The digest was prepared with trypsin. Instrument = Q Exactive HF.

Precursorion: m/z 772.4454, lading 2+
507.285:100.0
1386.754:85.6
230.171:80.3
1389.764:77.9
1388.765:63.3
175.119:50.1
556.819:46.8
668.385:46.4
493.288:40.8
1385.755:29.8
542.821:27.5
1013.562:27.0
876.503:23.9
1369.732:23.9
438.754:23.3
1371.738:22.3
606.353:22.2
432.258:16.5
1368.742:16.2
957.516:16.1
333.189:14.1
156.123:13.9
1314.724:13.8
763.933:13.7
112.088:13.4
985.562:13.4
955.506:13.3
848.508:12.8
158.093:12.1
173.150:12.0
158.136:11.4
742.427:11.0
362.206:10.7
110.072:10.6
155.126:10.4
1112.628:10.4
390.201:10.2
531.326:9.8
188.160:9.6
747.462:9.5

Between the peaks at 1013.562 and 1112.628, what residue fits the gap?
Subtraction gives 99.066, which matches the residue mass of valine (V) (99.068).

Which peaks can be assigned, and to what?
110.07 (imm H) | 112.09 (imm R-NH3) | 158.09 (y_1-NH3) | 175.12 (y_1) | 230.17 (whole tag) | 333.19 (y_3) | 362.21 (a_1) | 390.20 (b_1) | 432.26 (y_4) | 507.29 (b_4^2) | 531.33 (y_5) | 556.82 (b_5^2) | 606.35 (b_6^2) | 668.39 (y_6) | 747.46 (b_2) | 763.93 (p-NH3^2) | 848.51 (a_3) | 876.50 (b_3) | 985.56 (a_4) | 1013.56 (b_4) | 1112.63 (b_5)

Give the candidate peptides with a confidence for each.
(tmt)-C(cam)K(tmt)EHVVGTR
Certainty: 0.99

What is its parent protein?
Laminin subunit beta-2 (Lamb2, Q61292), residues 443 to 451.

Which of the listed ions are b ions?
b1, b2, b3, b4, b5 and b6.